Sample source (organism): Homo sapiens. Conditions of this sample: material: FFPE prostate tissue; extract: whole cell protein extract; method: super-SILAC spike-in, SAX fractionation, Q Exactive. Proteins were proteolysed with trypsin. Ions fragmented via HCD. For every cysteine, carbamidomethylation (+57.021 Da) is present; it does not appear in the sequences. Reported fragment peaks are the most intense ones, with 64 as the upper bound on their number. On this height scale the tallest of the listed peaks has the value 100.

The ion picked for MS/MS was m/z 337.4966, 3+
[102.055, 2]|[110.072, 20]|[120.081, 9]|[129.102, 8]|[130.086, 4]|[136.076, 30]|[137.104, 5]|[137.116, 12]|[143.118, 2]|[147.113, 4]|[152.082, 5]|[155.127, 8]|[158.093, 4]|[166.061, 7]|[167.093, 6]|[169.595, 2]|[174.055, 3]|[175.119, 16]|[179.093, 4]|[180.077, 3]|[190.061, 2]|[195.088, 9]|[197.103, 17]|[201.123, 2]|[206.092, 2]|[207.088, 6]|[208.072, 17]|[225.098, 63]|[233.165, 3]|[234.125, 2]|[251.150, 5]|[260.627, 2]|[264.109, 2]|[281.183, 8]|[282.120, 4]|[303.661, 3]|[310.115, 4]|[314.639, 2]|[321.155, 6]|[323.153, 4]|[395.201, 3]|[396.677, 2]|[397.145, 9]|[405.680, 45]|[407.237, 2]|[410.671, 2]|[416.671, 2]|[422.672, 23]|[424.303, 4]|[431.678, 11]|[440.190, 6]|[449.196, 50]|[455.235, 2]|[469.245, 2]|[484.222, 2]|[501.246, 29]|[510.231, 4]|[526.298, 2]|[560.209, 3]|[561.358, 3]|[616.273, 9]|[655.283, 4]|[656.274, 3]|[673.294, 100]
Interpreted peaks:
  110.072 imm(H)
  136.076 imm(Y)
  158.093 y1-NH3
  167.093 internal-HG-CO
  169.595 b3²⁺
  175.119 y1
  195.088 internal-HG
  197.103 internal-SH-CO
  201.123 b2
  207.088 internal-SH-H2O
  225.098 internal-SH
  264.109 internal-SHG-H2O
  282.120 internal-SHG
  310.115 internal-HGD
  321.155 y2-NH3
  395.201 b4
  396.677 y6-H2O²⁺
  397.145 internal-SHGD
  405.680 y6²⁺
  440.190 y7-H2O²⁺
  449.196 y7²⁺
  484.222 y3-NH3
  501.246 y3
  510.231 b5
  616.273 y4
  655.283 b6-H2O
  656.274 y5-NH3
  673.294 b6
Peptide call: LSHGDYYR (almost certain)
Error: +6.2 ppm | Matched intensity: 72% | Bond coverage: 7 of 7 | Protein match: Brefeldin A-inhibited guanine nucleotide-exchange protein 3 (ARFGEF3, Q5TH69) | Residues: 748-755 | Organism: Homo sapiens | Measured neutral mass: 1009.468 Da | Order not shown by the fragments: none